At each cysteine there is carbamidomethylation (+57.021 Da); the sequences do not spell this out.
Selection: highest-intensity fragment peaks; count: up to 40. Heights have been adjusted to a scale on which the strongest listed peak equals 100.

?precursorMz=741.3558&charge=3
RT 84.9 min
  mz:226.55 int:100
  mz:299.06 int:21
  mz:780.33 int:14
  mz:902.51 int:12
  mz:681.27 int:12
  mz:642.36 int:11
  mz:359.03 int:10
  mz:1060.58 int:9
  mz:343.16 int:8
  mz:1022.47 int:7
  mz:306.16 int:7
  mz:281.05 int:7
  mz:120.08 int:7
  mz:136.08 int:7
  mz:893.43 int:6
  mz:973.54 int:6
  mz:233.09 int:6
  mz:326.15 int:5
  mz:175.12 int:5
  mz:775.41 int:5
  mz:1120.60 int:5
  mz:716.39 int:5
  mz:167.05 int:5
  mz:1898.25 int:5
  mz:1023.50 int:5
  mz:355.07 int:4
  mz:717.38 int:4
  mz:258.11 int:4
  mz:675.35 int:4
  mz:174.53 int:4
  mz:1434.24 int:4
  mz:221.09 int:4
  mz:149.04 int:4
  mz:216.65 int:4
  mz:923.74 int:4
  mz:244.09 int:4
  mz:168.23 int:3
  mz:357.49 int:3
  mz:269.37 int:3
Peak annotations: 780.33 y6; 681.27 y5; 343.16 b3; 1022.47 y8; 306.16 y2; 893.43 y7; 175.12 y1
Candidate peptides: {"VDQIQDKEMLELVDMEMR": "strong, 90%"}
Theoretical neutral mass: 2221.0429 Da | Mass error: +1.2 ppm | Share of listed intensity explained: 17% | Cleavages seen: 7 of 17 | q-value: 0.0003 | Source protein: Elongation factor Tu (FOMPIDRAFT_1022100, S8G0Q5) | Location: 199-216 | Measured neutral mass: 2221.046 Da | Residues whose order the peaks leave open: V1-Q3, I4-L10, D14-E16

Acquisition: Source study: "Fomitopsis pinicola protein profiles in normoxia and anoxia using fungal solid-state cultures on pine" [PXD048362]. This one is from Fomitopsis pinicola. The peptides come from proteins digested with trypsin. Spectrometer: Orbitrap Exploris 480.